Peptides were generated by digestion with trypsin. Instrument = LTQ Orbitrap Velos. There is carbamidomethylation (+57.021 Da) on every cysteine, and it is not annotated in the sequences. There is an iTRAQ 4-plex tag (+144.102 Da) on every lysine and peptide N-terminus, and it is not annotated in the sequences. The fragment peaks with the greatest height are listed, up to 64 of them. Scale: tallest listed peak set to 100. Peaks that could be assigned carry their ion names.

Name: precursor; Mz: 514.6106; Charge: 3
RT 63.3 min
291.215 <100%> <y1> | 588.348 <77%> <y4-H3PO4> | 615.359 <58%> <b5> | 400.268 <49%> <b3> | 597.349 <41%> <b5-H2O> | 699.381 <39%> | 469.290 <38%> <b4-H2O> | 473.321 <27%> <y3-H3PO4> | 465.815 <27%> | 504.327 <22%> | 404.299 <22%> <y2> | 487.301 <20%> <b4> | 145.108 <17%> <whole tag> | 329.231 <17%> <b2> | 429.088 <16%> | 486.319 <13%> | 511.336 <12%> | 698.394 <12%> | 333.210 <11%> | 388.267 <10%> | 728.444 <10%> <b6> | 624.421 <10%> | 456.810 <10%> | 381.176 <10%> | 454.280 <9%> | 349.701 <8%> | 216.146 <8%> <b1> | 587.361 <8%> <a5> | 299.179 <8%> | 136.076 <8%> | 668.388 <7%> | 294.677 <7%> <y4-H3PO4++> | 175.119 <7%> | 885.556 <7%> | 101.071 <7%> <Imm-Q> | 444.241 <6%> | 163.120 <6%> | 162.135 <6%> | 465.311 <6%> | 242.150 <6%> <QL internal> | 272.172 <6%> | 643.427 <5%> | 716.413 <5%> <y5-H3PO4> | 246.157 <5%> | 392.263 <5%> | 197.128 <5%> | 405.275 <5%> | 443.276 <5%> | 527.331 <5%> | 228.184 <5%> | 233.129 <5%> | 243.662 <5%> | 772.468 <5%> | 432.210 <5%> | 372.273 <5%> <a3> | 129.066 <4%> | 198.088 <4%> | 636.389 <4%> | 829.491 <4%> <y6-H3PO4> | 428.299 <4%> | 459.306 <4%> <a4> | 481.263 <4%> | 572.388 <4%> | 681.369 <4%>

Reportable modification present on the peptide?
Yes: phosphorylation on S9.

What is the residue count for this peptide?
The peptide has 11 residues.

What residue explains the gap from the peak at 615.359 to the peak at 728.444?
gap=113.085; residue=leucine or isoleucine (L/I); residue mass=113.084

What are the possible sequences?
1) ALASQLQDS(+79.97)LK	confident, 99%

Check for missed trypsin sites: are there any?
No, none.